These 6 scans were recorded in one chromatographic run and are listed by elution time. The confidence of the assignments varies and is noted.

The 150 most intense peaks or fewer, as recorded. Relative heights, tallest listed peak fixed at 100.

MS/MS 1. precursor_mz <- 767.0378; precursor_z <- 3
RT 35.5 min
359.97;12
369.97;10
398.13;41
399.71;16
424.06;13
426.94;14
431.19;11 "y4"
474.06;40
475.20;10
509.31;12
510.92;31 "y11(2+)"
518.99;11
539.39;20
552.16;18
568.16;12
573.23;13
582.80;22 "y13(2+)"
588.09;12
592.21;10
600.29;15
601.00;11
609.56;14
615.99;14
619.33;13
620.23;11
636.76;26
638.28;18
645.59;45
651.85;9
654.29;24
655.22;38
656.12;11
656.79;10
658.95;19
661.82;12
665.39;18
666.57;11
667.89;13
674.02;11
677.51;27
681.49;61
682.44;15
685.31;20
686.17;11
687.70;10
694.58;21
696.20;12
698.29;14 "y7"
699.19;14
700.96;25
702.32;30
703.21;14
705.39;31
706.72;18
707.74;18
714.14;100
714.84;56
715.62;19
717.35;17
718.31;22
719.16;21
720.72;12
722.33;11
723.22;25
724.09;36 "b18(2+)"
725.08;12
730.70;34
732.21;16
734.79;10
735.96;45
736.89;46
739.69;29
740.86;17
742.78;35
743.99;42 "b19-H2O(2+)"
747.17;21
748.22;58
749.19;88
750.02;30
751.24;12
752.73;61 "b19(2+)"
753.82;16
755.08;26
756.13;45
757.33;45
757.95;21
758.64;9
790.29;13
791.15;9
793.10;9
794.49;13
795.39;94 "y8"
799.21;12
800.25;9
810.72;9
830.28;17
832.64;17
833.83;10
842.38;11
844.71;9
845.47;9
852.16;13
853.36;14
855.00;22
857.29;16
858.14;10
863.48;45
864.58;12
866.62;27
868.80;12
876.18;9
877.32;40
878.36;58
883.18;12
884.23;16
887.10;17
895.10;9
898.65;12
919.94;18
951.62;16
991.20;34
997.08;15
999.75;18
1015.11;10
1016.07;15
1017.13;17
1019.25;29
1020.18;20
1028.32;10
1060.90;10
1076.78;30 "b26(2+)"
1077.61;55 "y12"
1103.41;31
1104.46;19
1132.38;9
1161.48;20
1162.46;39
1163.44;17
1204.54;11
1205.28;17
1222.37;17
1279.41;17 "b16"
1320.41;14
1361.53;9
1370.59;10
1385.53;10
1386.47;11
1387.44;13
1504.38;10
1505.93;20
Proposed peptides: {"GEGGP[Oxidation]P[Oxidation]GVAGPP[Oxidation]GGSGPAGPP[Oxidation]GPQGVK": "long shot, 30%", "GEGGP[Oxidation]P[Oxidation]GVAGPP[Oxidation]GGSGPAGPPGP[Oxidation]QGVK": "long shot, 5%", "another sequence or form": "likely, 65%"}

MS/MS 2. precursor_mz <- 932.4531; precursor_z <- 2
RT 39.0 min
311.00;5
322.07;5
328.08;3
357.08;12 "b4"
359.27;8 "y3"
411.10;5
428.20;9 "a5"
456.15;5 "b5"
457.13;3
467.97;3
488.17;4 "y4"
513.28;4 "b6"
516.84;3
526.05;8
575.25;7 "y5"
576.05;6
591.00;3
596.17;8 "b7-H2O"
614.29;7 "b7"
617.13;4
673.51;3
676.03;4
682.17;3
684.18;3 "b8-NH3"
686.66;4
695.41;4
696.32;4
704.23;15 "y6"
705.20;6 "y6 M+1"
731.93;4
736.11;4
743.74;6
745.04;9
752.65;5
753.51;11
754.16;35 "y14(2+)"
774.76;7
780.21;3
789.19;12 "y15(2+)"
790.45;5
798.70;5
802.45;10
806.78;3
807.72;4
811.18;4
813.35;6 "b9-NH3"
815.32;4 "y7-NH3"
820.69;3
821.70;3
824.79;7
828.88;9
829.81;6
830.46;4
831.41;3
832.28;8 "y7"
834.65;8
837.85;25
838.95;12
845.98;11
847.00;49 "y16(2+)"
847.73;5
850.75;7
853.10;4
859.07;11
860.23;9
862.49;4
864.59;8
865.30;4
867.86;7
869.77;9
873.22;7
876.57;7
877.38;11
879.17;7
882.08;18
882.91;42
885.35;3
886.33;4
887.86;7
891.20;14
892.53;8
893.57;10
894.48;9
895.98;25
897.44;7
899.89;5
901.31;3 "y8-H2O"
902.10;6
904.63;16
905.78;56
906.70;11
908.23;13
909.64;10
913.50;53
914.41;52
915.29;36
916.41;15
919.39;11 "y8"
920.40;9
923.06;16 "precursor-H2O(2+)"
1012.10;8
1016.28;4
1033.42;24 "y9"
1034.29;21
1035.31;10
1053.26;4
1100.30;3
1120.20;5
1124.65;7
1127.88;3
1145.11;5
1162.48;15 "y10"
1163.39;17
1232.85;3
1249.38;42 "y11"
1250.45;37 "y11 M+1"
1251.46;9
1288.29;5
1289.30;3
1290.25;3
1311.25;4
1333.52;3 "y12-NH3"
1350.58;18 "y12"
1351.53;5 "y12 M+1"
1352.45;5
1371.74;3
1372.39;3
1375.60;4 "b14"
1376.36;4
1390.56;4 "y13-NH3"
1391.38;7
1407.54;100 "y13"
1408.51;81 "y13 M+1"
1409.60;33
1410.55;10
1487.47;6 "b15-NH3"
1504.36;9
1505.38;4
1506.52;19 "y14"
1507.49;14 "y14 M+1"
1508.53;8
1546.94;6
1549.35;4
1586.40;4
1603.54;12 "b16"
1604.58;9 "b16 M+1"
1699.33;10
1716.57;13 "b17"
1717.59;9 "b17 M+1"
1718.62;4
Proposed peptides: {"AVN[Deamidated]AVGTSENSQESEVIK with an M+1 precursor": "very likely, 90%"}
PTMs: deamidation on N3
Monoisotopic mass: 1861.8905 Da
Order not shown by the fragments: A1-V2

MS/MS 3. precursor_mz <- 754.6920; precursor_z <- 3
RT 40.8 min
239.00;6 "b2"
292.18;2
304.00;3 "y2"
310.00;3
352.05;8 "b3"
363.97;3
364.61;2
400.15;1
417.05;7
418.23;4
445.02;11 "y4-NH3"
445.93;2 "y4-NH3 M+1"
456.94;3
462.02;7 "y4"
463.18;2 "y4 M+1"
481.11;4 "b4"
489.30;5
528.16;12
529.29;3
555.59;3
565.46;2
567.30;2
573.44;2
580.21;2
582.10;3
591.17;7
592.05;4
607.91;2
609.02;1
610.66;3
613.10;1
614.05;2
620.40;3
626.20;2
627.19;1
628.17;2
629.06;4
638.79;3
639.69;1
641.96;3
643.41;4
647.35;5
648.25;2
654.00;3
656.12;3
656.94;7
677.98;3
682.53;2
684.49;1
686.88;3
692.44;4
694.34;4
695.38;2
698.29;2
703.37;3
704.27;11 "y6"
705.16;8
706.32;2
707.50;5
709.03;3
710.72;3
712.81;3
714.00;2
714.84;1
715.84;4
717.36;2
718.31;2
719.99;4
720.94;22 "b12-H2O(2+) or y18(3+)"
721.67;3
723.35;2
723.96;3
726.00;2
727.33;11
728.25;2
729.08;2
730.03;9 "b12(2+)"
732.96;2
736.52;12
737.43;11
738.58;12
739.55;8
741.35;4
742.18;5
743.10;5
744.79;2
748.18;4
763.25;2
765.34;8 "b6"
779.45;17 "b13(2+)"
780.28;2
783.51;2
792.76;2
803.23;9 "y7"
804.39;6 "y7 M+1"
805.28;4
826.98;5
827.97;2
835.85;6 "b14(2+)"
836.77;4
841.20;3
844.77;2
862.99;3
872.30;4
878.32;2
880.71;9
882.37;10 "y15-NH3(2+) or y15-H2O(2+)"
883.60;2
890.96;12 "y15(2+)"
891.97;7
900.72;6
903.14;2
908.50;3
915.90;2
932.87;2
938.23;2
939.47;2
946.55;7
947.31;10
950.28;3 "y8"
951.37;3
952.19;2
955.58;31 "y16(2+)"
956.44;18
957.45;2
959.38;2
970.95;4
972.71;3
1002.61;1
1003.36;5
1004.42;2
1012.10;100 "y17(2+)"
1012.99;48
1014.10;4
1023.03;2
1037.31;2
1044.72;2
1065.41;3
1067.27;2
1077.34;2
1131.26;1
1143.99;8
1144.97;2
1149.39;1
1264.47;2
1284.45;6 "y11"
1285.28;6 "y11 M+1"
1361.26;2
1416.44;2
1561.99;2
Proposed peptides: {"THIEQRPDC[Carbamidomethyl]SSFVIESAER with an M+1 precursor": "very likely, 90%"}
PTMs: carbamidomethylation on C9
Monoisotopic mass: 2260.0542 Da
Order not shown by the fragments: T1-H2, Q5-R6, P7-D8, C9-S11, S16-A17, E18-R19

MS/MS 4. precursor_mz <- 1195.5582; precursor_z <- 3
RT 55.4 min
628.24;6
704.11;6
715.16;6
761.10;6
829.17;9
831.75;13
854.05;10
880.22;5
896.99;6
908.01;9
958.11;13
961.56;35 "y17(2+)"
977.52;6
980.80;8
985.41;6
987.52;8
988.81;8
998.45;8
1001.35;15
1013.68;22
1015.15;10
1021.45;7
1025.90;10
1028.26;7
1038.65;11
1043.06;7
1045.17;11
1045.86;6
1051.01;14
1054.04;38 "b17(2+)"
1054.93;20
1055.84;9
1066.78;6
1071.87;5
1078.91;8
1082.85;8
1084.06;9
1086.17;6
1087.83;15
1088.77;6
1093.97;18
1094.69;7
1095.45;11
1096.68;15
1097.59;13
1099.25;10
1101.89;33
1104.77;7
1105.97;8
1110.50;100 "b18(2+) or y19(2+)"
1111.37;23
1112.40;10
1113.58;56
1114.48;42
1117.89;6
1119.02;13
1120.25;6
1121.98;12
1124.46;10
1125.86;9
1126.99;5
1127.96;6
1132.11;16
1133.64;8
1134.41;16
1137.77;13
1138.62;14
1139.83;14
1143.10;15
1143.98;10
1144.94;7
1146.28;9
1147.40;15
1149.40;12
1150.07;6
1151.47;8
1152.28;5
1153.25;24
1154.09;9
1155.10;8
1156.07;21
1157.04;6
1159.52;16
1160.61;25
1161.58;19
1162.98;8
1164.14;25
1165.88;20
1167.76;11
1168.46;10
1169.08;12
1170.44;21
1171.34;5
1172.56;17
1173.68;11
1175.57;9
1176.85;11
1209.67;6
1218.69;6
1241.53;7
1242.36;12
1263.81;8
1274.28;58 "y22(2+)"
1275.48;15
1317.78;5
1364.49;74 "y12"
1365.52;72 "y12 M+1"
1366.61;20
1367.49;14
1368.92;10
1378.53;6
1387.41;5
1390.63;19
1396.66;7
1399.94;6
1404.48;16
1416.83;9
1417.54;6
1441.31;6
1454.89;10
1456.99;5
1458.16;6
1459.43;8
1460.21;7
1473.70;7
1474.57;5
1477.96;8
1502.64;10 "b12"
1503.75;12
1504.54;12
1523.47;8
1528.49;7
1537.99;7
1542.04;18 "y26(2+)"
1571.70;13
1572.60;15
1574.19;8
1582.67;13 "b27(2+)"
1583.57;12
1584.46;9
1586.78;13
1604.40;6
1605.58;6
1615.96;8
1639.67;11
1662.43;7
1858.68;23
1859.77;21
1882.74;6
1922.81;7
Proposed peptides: {"RESEKENYLSEHC[Carbamidomethyl]PPLHIPGSMSEVQELC[Carbamidomethyl]K with an M+1 precursor": "very likely, 85%", "another sequence or form": "long shot, 15%"}
PTMs: carbamidomethylation on C13 and carbamidomethylation on C29
Monoisotopic mass: 3582.6541 Da
Order not shown by the fragments: R1-E4, K5-Y8, L9-H12, P14-H17, P19-E27, L28-K30

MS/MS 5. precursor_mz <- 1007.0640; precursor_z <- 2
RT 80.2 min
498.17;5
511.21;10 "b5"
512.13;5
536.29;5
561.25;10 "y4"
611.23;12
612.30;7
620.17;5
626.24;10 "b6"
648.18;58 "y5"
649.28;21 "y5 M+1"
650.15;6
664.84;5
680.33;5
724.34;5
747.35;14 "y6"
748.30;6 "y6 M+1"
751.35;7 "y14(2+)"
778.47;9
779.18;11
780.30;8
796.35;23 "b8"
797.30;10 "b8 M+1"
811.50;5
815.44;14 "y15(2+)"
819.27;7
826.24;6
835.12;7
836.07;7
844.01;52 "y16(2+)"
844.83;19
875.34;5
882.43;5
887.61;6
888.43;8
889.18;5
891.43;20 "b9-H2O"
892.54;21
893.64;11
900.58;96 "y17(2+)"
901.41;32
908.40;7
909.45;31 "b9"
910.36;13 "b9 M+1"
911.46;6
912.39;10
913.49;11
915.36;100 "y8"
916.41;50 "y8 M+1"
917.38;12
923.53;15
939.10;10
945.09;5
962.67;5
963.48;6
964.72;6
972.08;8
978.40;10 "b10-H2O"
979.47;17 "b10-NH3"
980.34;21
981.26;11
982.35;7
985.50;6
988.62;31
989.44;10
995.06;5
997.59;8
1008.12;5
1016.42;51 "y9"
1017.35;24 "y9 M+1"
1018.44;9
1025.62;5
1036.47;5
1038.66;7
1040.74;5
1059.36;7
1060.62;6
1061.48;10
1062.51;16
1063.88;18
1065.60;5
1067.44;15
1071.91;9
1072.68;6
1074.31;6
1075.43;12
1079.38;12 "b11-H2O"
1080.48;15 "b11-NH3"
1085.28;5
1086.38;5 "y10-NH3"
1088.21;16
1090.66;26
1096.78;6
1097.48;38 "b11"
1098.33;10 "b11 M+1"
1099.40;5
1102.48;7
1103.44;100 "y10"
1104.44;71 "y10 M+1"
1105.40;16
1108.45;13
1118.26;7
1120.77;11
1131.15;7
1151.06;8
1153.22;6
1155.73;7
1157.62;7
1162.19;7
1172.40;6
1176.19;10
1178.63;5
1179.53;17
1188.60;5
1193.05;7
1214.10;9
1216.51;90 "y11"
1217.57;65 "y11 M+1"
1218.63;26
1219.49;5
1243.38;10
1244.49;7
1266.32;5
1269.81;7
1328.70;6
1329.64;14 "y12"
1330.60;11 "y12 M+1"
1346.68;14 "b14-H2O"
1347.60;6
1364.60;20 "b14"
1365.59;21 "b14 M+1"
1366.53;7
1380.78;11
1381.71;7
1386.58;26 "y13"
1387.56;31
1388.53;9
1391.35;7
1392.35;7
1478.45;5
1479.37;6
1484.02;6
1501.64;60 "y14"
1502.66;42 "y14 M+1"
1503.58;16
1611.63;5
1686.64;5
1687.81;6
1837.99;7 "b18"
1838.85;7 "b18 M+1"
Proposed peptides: {"LVIGQN[Deamidated]GILSTPAVSC[Carbamidomethyl]IIR with an M+1 precursor": "very likely, 90%"}
PTMs: deamidation on N6 and carbamidomethylation on C16
Monoisotopic mass: 2011.1136 Da
Order not shown by the fragments: L1-V2, P12-A13, C16-I18

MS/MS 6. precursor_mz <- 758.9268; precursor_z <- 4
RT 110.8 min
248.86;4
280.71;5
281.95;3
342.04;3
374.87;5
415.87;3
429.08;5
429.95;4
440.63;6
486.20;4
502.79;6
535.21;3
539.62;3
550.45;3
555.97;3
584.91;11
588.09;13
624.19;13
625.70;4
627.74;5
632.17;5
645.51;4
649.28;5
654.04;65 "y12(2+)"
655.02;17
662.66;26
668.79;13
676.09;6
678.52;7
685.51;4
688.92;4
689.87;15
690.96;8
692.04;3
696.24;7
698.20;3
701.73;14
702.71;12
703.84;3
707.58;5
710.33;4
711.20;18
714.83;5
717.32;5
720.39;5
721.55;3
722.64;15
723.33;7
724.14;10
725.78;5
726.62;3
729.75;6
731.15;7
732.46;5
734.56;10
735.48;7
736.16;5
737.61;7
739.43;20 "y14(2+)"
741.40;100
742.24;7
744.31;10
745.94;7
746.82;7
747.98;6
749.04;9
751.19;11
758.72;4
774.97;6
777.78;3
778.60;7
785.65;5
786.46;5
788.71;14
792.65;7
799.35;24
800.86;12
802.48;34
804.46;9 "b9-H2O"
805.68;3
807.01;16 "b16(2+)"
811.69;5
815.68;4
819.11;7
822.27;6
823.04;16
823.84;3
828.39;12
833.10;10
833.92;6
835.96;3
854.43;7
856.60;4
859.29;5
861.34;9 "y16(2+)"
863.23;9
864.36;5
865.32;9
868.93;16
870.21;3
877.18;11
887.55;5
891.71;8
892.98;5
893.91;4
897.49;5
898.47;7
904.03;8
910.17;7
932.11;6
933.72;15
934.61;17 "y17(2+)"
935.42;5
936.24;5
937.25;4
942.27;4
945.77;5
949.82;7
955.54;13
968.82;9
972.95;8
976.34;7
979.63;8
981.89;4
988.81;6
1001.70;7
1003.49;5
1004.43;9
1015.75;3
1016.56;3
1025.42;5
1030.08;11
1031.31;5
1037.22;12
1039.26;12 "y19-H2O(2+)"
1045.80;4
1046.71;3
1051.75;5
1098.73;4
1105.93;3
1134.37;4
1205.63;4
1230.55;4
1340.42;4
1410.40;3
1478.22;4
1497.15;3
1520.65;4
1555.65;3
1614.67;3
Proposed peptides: {"IVAVIGAVVDVQFDEGLPPILNALEVQGR with an M+1 precursor": "likely, 65%", "IVAVIGAVVDVQFDEGLPPILN[Deamidated]ALEVQGR": "long shot, 10%", "another sequence or form": "long shot, 25%"}

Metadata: Peptides were produced with trypsin as the protease. Spectra were acquired by CID fragmentation. Fragment tolerance: 0.5 m/z.